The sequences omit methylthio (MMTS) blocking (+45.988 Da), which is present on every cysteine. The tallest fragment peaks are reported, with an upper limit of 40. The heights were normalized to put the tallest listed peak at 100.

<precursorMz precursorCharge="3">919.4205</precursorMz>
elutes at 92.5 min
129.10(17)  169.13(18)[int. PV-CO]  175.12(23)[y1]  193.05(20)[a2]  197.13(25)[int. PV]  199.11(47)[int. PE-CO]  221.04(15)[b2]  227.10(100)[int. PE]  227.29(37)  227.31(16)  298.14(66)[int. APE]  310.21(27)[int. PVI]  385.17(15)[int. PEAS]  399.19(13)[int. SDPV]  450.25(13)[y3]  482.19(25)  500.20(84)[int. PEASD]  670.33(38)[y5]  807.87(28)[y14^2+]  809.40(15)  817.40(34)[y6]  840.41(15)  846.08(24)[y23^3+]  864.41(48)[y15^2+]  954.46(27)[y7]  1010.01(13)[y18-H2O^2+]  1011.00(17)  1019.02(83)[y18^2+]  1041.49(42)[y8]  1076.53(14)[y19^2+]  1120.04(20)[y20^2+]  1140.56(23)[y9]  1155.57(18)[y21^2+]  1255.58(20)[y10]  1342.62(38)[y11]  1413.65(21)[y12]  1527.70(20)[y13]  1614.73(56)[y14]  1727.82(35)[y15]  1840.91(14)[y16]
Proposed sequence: CAPEASDPVILSNASDVSHFGYFQR
Est. probability: 0.99
Chemical formula: C120H178N32O39S2
Share of listed intensity explained: 88%
Bonds covered: 19 of 24
Residues the ladder does not order: C1-A2, P3-E4, P8-V9, G21-Y22, F23-Q24

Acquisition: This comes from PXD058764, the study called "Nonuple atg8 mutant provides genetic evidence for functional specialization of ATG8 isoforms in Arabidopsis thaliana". Sample: Arabidopsis thaliana. Sample conditions: strain: Col-0; material: seedlings, 7-day-old; extract: streptavidin pull-down of biotinylated proteins, on-bead trypsin digest. enzyme=trypsin. Acquisition: HCD on Orbitrap Exploris 480.